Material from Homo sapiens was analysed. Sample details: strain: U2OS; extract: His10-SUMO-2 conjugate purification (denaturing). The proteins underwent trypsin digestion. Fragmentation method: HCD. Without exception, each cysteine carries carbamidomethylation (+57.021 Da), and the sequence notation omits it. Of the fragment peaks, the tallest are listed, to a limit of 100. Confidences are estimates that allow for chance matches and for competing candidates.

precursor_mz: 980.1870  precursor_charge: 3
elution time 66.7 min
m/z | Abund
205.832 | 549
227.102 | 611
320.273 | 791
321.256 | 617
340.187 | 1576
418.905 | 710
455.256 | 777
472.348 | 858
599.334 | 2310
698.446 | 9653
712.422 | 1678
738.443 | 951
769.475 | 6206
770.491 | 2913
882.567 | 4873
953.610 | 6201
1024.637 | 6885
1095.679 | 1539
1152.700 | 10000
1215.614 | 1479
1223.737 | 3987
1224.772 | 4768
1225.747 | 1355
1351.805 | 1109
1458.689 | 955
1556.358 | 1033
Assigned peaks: PE internal 227.102, PEI internal 340.187, y4 472.348, b5 599.334, y6 698.446, b6 712.422, y7 769.475, y8 882.567, y9 953.610, y10 1024.637, y11 1095.679, y12 1152.700, b11 1215.614, y13 1223.737, y14 1351.805, b13 1458.689
Match: IKEEVLSESEAENQQAGAAALAPEIVIK via the M+1 peak
Est. probability: 90%
Modified residues: none
Matched intensity: 81%
Cleavages seen: 14 of 27
Taxon: Homo sapiens
Precursor neutral mass: 2937.539 Da (M+1 peak)